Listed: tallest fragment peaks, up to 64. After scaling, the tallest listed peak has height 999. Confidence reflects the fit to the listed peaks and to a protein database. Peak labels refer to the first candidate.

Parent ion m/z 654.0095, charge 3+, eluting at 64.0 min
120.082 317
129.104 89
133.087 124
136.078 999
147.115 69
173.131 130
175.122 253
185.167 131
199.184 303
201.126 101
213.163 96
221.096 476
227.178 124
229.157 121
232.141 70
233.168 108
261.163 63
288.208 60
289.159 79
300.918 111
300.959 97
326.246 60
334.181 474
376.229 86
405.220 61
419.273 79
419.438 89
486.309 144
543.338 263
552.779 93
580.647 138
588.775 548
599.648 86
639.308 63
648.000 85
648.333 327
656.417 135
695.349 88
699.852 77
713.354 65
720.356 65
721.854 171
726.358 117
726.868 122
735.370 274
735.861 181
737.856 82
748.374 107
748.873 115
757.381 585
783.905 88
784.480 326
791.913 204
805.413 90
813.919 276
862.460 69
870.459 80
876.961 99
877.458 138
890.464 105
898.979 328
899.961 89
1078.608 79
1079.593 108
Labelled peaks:
immonium F: 120.082
immonium Y: 136.078
int SL-CO: 173.131
y1: 175.122
int LI-CO: 199.184
int SL: 201.126
b2: 221.096
int LI: 227.178
b3: 334.181
y4: 486.309
y5: 543.338
y16³⁺: 580.647
prec-H2O³⁺: 648.000
prec-NH3³⁺: 648.333
y6: 656.417
y13-NH3²⁺: 713.354
y13²⁺: 721.854
y14-H2O²⁺: 748.374
y14-NH3²⁺: 748.873
y14²⁺: 757.381
y7: 784.480
y15-NH3²⁺: 805.413
y15²⁺: 813.919
y16²⁺: 870.459
y17-NH3²⁺: 890.464
y17²⁺: 898.979
Shortlist:
1. YGLIAFASSLDQIGPITR and a calcium ion in place of two protons (+37.947 Da), position not fixed by the fragments	high
Taxon: Brochothrix thermosphacta
Measured neutral mass: 1959.007 Da

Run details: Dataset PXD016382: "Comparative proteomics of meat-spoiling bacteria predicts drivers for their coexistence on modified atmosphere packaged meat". Sample conditions: material: bacterial cells; medium: meat simulation medium; time: exponential growth phase. Digestion of the proteins employed trypsin. The measurements used Q Exactive HF-X as the mass spectrometer and HCD for fragmentation.